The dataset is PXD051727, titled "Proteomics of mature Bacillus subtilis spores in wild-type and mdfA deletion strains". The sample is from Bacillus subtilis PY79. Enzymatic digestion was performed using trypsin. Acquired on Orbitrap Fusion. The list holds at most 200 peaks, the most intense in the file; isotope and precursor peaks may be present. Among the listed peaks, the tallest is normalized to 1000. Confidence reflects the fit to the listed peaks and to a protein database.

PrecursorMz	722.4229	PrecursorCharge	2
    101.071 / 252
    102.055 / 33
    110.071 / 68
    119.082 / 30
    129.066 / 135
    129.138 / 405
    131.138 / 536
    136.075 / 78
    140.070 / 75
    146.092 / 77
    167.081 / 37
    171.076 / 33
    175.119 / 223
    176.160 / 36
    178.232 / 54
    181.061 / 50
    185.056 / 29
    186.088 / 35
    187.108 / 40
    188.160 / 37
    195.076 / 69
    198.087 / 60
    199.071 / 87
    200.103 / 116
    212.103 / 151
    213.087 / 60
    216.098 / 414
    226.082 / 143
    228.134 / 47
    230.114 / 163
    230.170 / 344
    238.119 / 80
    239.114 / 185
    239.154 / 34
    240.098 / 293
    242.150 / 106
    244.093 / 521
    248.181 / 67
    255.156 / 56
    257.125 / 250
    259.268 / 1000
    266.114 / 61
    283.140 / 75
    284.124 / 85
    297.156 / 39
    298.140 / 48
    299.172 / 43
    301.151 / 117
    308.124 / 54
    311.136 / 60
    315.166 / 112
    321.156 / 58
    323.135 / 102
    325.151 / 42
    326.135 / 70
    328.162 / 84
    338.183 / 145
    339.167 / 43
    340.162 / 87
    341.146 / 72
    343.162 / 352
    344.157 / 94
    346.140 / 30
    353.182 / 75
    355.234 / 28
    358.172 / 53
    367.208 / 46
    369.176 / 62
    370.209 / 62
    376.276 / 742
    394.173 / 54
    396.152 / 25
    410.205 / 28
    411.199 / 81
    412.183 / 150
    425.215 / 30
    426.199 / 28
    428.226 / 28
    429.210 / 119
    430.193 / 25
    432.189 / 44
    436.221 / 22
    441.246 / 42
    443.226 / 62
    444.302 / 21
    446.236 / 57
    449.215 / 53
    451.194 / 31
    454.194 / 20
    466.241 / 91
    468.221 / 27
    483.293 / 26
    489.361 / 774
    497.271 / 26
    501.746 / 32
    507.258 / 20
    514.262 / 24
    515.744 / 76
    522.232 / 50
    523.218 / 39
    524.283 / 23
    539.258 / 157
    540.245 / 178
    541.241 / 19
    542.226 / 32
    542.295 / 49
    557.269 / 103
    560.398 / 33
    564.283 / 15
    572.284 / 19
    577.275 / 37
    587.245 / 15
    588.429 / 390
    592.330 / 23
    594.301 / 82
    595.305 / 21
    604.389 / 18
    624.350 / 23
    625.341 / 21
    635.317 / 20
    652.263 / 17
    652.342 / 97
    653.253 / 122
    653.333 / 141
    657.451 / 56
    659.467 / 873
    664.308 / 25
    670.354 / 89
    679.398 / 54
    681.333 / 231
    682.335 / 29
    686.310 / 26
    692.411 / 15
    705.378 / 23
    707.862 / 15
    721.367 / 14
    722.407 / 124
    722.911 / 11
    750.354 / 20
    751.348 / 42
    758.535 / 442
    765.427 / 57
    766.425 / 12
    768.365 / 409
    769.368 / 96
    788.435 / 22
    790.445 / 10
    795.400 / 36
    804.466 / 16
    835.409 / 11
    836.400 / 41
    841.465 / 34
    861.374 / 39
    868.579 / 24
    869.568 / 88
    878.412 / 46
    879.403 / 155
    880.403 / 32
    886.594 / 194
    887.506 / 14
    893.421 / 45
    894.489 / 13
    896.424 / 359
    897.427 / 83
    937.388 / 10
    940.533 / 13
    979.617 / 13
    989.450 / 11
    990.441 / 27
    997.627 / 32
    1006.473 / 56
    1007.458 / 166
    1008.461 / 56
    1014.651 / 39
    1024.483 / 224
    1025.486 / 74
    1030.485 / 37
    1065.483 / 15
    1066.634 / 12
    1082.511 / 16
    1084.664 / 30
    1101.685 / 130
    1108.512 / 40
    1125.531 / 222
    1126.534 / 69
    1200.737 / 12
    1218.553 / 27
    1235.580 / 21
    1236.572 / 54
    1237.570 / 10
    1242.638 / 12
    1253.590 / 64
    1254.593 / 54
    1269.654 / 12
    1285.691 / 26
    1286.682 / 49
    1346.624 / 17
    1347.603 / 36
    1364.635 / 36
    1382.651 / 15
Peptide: NEVSQQVAVLK[TMT6plex] (confidence 99%)
Share of listed intensity explained: 42%
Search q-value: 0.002
Source protein: Serine--tRNA ligase (serS, P37464)
Precursor neutral mass: 1442.831 Da
Order not shown by the fragments: N1-E2
Ions assigned:
659.467: y4
489.361: y2
376.276: y1
131.138: reporter ion
244.093: b2
758.535: y5
216.098: a2
129.138: reporter ion
588.429: y3
343.162: b3
230.170: whole tag
101.071: imm(Q)
257.125: QQ internal
886.594: y6
540.245: b5-H2O
412.183: b4-H2O
226.082: b2-H2O
1101.685: y8
315.166: a3
344.157: SQQ internal
869.568: y6-NH3
326.135: b3-NH3
443.226: VSQQ internal
228.134: QV internal
299.172: QVA internal
325.151: b3-H2O
187.108: VS internal
1014.651: y7
102.055: imm(E)
997.627: y7-NH3
1084.664: y8-NH3
686.310: b6
430.193: b4